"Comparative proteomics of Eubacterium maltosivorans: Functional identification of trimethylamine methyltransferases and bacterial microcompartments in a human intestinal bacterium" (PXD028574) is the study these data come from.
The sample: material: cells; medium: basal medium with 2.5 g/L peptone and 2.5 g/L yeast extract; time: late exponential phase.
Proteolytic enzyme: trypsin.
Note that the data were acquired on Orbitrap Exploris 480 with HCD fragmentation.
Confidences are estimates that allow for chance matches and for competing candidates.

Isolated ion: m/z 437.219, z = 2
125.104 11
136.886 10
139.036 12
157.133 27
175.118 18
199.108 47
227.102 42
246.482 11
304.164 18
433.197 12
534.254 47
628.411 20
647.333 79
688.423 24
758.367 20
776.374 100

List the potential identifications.
PELTEER (confidence 99%)

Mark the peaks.
175.118 y1 | 304.164 y2 | 433.197 y3 | 534.254 y4 | 647.333 y5 | 776.374 y6 | 227.102 b2 | 758.367 y6-H2O | 199.108 a2

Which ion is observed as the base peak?
The peak at m/z 776.374 belongs to y6, i.e. the last 6 residues (ELTEER), charge 1+.